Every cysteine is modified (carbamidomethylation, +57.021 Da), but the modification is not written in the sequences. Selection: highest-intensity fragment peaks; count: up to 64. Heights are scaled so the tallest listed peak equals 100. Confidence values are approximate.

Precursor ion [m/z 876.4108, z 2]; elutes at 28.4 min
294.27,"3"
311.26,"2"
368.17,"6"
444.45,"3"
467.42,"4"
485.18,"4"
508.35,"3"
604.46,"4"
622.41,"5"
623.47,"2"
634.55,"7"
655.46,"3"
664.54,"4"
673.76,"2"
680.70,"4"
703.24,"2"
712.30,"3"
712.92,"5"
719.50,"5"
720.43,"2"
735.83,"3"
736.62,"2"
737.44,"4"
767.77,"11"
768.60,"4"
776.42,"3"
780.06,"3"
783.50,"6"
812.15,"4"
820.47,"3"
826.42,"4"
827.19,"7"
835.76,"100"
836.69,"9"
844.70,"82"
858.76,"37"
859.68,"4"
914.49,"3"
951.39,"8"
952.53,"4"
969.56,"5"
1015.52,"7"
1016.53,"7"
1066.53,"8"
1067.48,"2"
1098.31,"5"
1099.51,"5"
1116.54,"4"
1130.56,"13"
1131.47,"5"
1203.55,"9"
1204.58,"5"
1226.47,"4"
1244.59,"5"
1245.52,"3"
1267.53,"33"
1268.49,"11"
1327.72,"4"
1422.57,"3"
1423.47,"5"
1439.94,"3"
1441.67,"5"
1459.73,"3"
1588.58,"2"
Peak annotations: {"294.27": "y2", "311.26": "b3-H2O", "368.17": "b4-H2O", "467.42": "b5-H2O", "485.18": "b5", "508.35": "y4", "604.46": "b6-H2O", "622.41": "b6", "623.47": "b6 isotope", "634.55": "y10++", "737.44": "b7", "767.77": "y13-H2O++ or y13-NH3++", "776.42": "y13++", "783.50": "y6", "812.15": "y14++", "820.47": "b8-H2O", "914.49": "y7", "951.39": "b9-H2O", "969.56": "b9", "1015.52": "y8", "1099.51": "b10-NH3", "1116.54": "b10", "1130.56": "y9", "1131.47": "y9 isotope", "1226.47": "b11-H2O", "1244.59": "b11", "1245.52": "b11 isotope", "1267.53": "y10", "1268.49": "y10 isotope", "1327.72": "b12-H2O", "1441.67": "b13-NH3", "1588.58": "b14-NH3"}
Proposed sequence: EAQGVHDTMFQTIM(ox)K
Chance of being right: 99%
Matched intensity: 36% | Measured neutral mass: 1750.807 Da | Order not fixed by the main ion series: Q3-V5, T12-I13, M14-K15

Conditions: Digestion was done with trypsin. Fragment ions were generated by CID. Expect fragment mass errors of up to 0.5 m/z.